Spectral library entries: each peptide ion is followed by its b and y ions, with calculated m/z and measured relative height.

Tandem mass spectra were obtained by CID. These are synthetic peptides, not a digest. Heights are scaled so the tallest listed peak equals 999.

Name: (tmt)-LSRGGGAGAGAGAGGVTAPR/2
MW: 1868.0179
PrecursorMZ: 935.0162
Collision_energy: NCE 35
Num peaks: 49
272.172 70 y2
343.254 230 b1
430.286 80 b2
444.257 70 y4
507.288 20 b10²⁺
542.807 10 b11²⁺
543.325 90 y5
556.794 10 y14²⁺
571.317 90 b12²⁺
585.305 30 y15²⁺
586.387 230 b3
600.346 60 y6
606.836 70 b13²⁺
635.347 130 b14²⁺
642.326 20 y17²⁺
643.409 40 b4
657.368 120 y7
663.857 569 b15²⁺
700.430 90 b5
713.392 509 b16²⁺
720.377 110 y18²⁺
728.405 90 y8
757.452 50 b6
763.893 889 y19²⁺
785.426 240 y9
799.434 619 b18²⁺
828.489 90 b7
847.960 380 b19²⁺
856.464 270 y10
885.510 120 b8
913.485 999 y11
956.547 100 b9
984.522 100 y12
1013.569 70 b10
1041.544 230 y13
1084.606 110 b11
1112.581 90 y14
1141.628 90 b12
1169.602 120 y15
1212.665 130 b13
1226.624 160 y16
1269.686 90 b14
1283.645 969 y17
1326.708 90 b15
1425.776 170 b16
1439.746 20 y18
1526.824 230 b17
1597.861 500 b18
1694.914 350 b19

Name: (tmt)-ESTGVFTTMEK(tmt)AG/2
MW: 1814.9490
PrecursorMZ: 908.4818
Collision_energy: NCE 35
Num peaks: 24
359.213 150 b1
446.245 100 b2
504.334 190 y3
547.292 90 b3
604.314 250 b4
633.377 130 y4
685.863 60 y11²⁺
703.382 480 b5
729.379 130 y12²⁺
764.417 140 y5
835.447 999 b11²⁺
850.451 330 b6
865.465 260 y6
870.966 669 b12²⁺
951.498 110 b7
966.513 310 y7
1052.546 80 b8
1113.581 579 y8
1183.587 70 b9
1212.650 90 y9
1269.671 250 y10
1312.629 200 b10
1370.719 90 y11
1457.751 230 y12

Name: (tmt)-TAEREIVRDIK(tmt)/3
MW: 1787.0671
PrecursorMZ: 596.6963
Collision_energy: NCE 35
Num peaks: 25
331.218 40 b1
344.203 30 b4²⁺
376.276 170 y1
380.748 20 y4²⁺
402.255 30 b2
408.724 20 b5²⁺
430.282 30 y5²⁺
465.266 20 b6²⁺
486.824 549 y6²⁺
489.360 539 y2
514.801 80 b7²⁺
531.298 220 b3
551.345 100 y7²⁺
604.387 170 y3
629.396 390 y8²⁺
650.365 539 b9²⁺
687.399 80 b4
693.917 40 y9²⁺
706.907 40 b10²⁺
729.435 60 y10²⁺
760.488 10 y4
816.441 999 b5
929.525 10 b6
1028.594 30 b7
1101.683 10 y7

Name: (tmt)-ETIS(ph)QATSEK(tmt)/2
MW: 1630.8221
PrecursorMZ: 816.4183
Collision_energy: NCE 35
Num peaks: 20
359.213 571 b1
376.276 999 y1
460.260 238 b2
505.318 381 y2
530.250 95 y7²⁺
573.345 571 b3
586.792 95 y8²⁺
592.350 333 y3
637.316 143 y9²⁺
693.398 523 y4
740.343 333 b4
764.435 666 y5
868.401 143 b5
892.494 714 y6
939.439 143 b6
1059.492 381 y7
1127.518 190 b8
1172.576 143 y8
1256.561 238 b9
1273.624 238 y9

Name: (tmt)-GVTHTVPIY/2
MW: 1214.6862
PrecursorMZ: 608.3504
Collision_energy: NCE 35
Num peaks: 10
295.165 20 y2
363.211 20 b5²⁺
392.218 539 y3
412.745 70 b6²⁺
461.271 30 b7²⁺
491.286 20 y4
517.813 260 b8²⁺
624.367 20 b4
725.414 40 b5
824.483 999 b6

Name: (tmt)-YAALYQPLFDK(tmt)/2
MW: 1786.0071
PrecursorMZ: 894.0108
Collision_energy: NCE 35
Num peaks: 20
376.276 440 y1
393.234 140 b1
464.271 200 b2
491.303 110 y2
535.308 370 b3
638.371 120 y3
648.392 529 b4
751.455 50 y4
811.455 410 b5
848.508 999 y5
939.514 689 b6
976.567 160 y6
1036.567 10 b7
1139.630 400 y7
1149.651 70 b8
1252.714 180 y8
1296.719 50 b9
1323.751 140 y9
1394.788 130 y10
1411.746 300 b10

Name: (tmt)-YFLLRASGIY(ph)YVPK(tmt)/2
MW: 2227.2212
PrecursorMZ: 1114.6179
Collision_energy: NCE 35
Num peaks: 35
376.276 70 y1
393.234 40 b1
473.328 999 y2
540.302 50 b2
572.397 60 y3
625.877 20 b9²⁺
653.386 80 b3
731.886 10 y10²⁺
735.460 40 y4
747.391 40 b10²⁺
766.470 70 b4
788.429 30 y11²⁺
828.923 90 b11²⁺
844.971 20 y12²⁺
878.457 120 b12²⁺
918.505 60 y13²⁺
922.571 170 b5
926.984 50 b13²⁺
978.490 110 y5
993.608 140 b6
1080.640 150 b7
1091.574 70 y6
1137.662 70 b8
1148.595 110 y7
1235.627 100 y8
1250.746 140 b9
1306.665 70 y9
1462.766 40 y10
1493.776 50 b10
1575.850 20 y11
1656.839 90 b11
1688.934 10 y12
1755.907 679 b12
1836.002 10 y13
1852.960 20 b13

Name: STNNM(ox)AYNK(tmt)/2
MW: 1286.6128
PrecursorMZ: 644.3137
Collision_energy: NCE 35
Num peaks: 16
303.130 5 b3
376.276 171 y1
417.173 52 b4
436.231 19 y5²⁺
490.319 262 y2
493.252 52 y6²⁺
550.274 105 y7²⁺
564.208 76 b5
600.798 166 y8²⁺
635.245 999 b6
653.382 176 y3
724.419 124 y4
798.309 52 b7
871.455 24 y5
912.352 38 b8
985.497 24 y6

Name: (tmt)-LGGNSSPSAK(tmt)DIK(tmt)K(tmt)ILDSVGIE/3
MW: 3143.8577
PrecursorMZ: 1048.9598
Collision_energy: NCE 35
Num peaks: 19
658.372 48 b5
679.396 48 b10²⁺
736.909 333 b11²⁺
745.404 95 b6
837.034 285 y11²⁺
929.489 48 b8
972.080 143 b13²⁺
1000.526 999 b9
1150.709 190 b14²⁺
1200.738 95 y16²⁺
1202.719 48 y9
1207.251 143 b15²⁺
1244.254 238 y17²⁺
1287.770 95 y18²⁺
1321.307 95 b17²⁺
1364.823 95 b18²⁺
1401.813 190 y21²⁺
1472.811 238 b11
1673.061 95 y11

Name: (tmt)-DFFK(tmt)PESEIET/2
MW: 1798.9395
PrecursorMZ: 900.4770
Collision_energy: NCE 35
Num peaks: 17
345.197 90 b1
492.266 40 b2
547.326 10 b5²⁺
611.847 150 b6²⁺
639.334 40 b3
655.363 50 b7²⁺
719.885 799 b8²⁺
776.427 480 b9²⁺
804.362 60 y7
840.948 999 b10²⁺
996.592 180 b4
1161.620 40 y8
1222.687 10 b6
1308.688 20 y9
1309.719 20 b7
1438.762 20 b8
1455.757 60 y10

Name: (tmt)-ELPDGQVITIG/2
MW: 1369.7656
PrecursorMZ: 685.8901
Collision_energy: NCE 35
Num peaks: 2
968.525 666 b7
1081.609 999 b8

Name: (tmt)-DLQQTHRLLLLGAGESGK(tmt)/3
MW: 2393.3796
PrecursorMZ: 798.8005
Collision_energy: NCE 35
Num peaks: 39
345.197 40 b1
376.276 80 y1
433.297 20 y2
458.281 30 b2
474.272 20 y8²⁺
476.756 10 b6²⁺
520.329 70 y3
530.814 10 y9²⁺
554.807 40 b7²⁺
586.340 40 b3
587.356 20 y10²⁺
611.349 30 b8²⁺
643.898 20 y11²⁺
649.372 60 y4
667.891 120 b9²⁺
706.393 100 y5
714.398 30 b4
721.948 30 y12²⁺
724.433 140 b10²⁺
777.430 999 y6
780.975 250 b11²⁺
790.478 40 y13²⁺
809.486 40 b12²⁺
815.446 30 b5
834.452 130 y7
841.002 60 y14²⁺
845.004 80 b13²⁺
873.515 60 b14²⁺
905.031 40 y15²⁺
938.036 50 b15²⁺
947.536 70 y8
952.505 20 b6
969.060 20 y16²⁺
981.552 20 b16²⁺
1010.063 40 b17²⁺
1025.602 120 y17²⁺
1060.620 40 y9
1173.704 10 y10
1286.788 20 y11

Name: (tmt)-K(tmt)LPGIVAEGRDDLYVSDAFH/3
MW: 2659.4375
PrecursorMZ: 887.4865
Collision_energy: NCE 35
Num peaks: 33
303.145 20 y2
374.182 30 y3
484.339 20 b5²⁺
489.209 10 y4
533.746 20 y9²⁺
569.392 10 b7²⁺
576.241 40 y5
587.428 40 b1
633.913 30 b8²⁺
662.424 20 b9²⁺
675.310 20 y6
697.820 40 y12²⁺
700.512 40 b2
740.474 20 b10²⁺
762.342 20 y13²⁺
797.860 100 y14²⁺
838.373 40 y7
847.394 20 y15²⁺
855.501 190 b12²⁺
903.936 10 y16²⁺
912.043 60 b13²⁺
951.457 50 y8
967.670 10 b5
980.974 20 y18²⁺
993.575 140 b14²⁺
1043.109 210 b15²⁺
1066.484 40 y9
1086.625 50 b16²⁺
1137.776 10 b7
1144.139 290 b17²⁺
1179.657 450 b18²⁺
1253.191 999 b19²⁺
1266.819 40 b8

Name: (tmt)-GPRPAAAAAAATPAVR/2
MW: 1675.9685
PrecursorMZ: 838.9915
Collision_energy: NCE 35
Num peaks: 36
274.187 10 y2
287.192 70 b1
384.244 10 b2
442.277 200 y4
461.277 90 b8²⁺
496.796 330 b9²⁺
532.314 579 b10²⁺
540.346 210 b3
543.325 40 y5
567.833 460 b11²⁺
569.322 20 y13²⁺
614.362 70 y6
618.357 599 b12²⁺
647.373 10 y14²⁺
666.883 70 b13²⁺
685.399 70 y7
695.899 130 y15²⁺
702.401 400 b14²⁺
708.435 40 b5
751.936 330 b15²⁺
756.436 70 y8
779.473 50 b6
827.473 60 y9
850.510 30 b7
898.510 110 y10
921.547 90 b8
969.548 130 y11
992.584 120 b9
1040.585 30 y12
1063.621 190 b10
1134.658 290 b11
1137.637 999 y13
1235.706 639 b12
1332.759 10 b13
1403.796 110 b14
1502.864 539 b15